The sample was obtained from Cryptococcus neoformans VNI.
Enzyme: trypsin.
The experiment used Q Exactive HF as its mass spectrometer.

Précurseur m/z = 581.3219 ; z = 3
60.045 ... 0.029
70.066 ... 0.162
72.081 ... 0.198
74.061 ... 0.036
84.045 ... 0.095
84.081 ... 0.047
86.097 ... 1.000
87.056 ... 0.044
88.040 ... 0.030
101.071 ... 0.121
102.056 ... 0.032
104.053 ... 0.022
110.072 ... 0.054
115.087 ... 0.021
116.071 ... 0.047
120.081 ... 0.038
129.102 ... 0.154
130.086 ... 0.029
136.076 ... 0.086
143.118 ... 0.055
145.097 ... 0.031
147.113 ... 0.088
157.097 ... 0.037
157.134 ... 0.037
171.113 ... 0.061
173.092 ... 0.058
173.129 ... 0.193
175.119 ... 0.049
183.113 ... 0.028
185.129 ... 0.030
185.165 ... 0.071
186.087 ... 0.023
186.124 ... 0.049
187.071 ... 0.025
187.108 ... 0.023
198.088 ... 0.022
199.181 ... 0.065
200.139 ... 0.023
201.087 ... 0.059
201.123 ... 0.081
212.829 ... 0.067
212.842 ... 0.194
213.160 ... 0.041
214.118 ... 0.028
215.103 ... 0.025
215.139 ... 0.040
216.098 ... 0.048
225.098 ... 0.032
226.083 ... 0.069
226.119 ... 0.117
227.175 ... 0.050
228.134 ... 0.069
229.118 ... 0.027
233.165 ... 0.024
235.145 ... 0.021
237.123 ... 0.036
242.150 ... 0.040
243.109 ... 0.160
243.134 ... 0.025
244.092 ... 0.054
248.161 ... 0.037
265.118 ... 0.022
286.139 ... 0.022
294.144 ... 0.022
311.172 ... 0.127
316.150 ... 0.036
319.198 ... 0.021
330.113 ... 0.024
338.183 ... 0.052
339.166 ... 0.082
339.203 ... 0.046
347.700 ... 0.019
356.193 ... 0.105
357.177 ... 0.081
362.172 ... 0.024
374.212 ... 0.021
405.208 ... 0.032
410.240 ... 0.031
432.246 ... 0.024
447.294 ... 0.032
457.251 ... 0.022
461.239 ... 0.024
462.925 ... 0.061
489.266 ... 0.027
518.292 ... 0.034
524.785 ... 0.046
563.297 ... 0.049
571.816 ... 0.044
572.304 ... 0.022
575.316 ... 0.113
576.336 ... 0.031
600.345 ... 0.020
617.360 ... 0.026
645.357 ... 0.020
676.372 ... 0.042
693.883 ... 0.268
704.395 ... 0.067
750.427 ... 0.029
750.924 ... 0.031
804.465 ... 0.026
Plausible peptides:
  QNLPQLANSSIEKATK	high, 99%
PTMs: none
Molecular formula: C74H128N22O26
Calculated monoisotopic mass: 1740.9370 Da
Error: +3.9 ppm
Explained intensity: 64%
Backbone bonds with an ion: 11 of 15
Protein: Transketolase (CNAG_07445, J9VL23)
Taxon: Cryptococcus neoformans
Observed mass: 1740.944 Da
Residues the ladder does not order: Q1-N2, Q5-L6, S9-I11
Ion assignments: 147.113: y1; 74.061: y1²⁺; 248.161: y2; 319.198: y3; 447.294: y4; 576.336: y5; 432.246: y8²⁺; 489.266: y9²⁺; 524.785: y10²⁺; 645.357: y12²⁺; 693.883: y13²⁺; 462.925: y13³⁺; 750.427: y14²⁺; 243.109: b2; 356.193: b3; 129.102: y1-H2O; 130.086: y1-NH3; 116.071: y2-NH3²⁺; 225.098: b2-H2O; 226.083: b2-NH3; 338.183: b3-H2O; 339.166: b3-NH3; 563.297: b5-H2O; 676.372: b6-H2O; 101.071: a1; 575.316: precursor-H2O³⁺; 145.097: internal-AT-CO; 157.134: internal-LA-CO; 173.092: internal-AT; 173.129: internal-SI-CO; 183.113: internal-SI-H2O; 185.129: internal-LA; 186.087: internal-AN; 200.139: internal-KA; 201.123: internal-SI; 215.139: internal-IE-CO; 226.119: internal-PQ; 228.134: internal-NL; 242.150: internal-QL; 243.134: internal-IE; 339.203: internal-LPQ; 410.240: internal-PQLA; 60.045: S immonium; 70.066: P immonium; 84.045: E-H2O immonium; 84.081: K-NH3 immonium; 86.097: L/I immonium; 87.056: N immonium; 102.056: E immonium; 750.924: y14²⁺+i